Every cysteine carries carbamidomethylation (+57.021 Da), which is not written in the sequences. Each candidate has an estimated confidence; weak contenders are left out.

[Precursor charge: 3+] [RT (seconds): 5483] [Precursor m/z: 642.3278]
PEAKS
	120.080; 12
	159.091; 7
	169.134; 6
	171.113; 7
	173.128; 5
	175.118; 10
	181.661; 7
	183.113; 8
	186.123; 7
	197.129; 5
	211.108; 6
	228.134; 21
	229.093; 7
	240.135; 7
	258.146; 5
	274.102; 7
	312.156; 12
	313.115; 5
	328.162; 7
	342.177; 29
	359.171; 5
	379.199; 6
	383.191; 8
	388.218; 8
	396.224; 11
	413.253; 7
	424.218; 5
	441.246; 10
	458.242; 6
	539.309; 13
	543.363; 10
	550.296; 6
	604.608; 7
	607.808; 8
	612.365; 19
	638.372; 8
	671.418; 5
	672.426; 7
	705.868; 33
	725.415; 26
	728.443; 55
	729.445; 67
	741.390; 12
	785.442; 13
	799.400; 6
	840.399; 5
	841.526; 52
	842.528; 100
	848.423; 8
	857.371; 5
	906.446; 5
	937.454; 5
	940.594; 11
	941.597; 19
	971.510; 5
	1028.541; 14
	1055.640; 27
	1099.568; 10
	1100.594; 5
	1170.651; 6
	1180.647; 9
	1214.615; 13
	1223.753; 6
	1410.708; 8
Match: LGSADAPVDAGWFVHQVR
Reliability: 99%
Other candidates: none in contention
PTMs: none
Monoisotopic mass: 1923.9591 Da
Error: +1.3 ppm
Explained intensity: 26%
Backbone bonds with an ion: 13 of 17
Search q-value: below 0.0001
Protein: DAPG hydrolase PhiG domain-containing protein (Rv1775, O33178)
Order taken from the database: A4-D5, P7-V8, H15-V17
Fragment matches: 175.118 y1, 539.309 y4, 638.372 y5, 785.442 y6, 971.510 y7, 1028.541 y8, 1099.568 y9, 550.296 y9++, 1214.615 y10, 607.808 y10++, 1410.708 y12, 705.868 y12++, 741.390 y13++, 906.446 y17++, 171.113 b2, 258.146 b3, 240.135 b3-H2O, 274.102 int. SAD, 312.156 int. PVD, 383.191 int. DAPV, 120.080 F immonium, 159.091 W immonium
Probably mixed in: INNVLGQALLAR/2 at m/z 641.39, with 228.134 b2, 342.177 b3, 441.246 b4, 543.363 y5, 671.418 y6, 728.443 y7, 841.526 y8, 940.594 y9

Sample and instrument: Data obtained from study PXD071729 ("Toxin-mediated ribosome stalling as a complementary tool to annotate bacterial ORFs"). Sample source (organism): Mycobacterium tuberculosis H37Rv. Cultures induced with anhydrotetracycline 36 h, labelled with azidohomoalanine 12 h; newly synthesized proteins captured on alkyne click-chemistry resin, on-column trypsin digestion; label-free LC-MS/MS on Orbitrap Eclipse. Proteins were proteolysed with trypsin. The experiment used Orbitrap Eclipse as its mass spectrometer.